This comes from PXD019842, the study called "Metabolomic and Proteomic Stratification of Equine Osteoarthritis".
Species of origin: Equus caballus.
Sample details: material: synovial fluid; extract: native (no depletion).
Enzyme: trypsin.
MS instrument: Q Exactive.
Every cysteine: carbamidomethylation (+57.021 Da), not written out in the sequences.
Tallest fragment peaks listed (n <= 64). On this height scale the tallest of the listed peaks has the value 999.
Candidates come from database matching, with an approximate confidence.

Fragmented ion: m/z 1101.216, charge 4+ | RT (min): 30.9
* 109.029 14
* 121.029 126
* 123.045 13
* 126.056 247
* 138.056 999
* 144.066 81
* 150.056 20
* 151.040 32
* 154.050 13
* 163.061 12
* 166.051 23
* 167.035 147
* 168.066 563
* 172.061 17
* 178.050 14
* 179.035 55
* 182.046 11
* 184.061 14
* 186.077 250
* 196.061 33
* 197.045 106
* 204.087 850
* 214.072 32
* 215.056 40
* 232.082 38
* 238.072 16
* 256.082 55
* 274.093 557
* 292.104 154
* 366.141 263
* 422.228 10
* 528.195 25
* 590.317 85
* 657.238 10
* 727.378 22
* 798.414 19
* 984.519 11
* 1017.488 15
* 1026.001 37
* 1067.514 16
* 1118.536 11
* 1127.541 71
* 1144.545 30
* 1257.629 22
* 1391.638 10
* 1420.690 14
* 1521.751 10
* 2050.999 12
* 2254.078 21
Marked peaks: 422.228: y4, 590.317: y6, 727.378: y7, 798.414: y8, 984.519: y10, 1144.545: y11, 1257.629: y12, 1420.690: y13, 1521.751: y14, 138.056: HexNAc fragment oxonium, 144.066: HexNAc fragment oxonium, 168.066: HexNAc-2H2O oxonium, 186.077: HexNAc-H2O oxonium, 204.087: HexNAc oxonium, 366.141: HexHexNAc oxonium, 528.195: Hex2HexNAc oxonium, 1026.001: Y0(2+), 1127.541: Y1(2+), 2050.999: Y0, 2254.078: Y1
Best match: SSLNQTYICSVAHPASSTK carrying about 2351 Da of N-glycan of unsettled composition
Posterior probability: 90%
Measured neutral mass: 4400.835 Da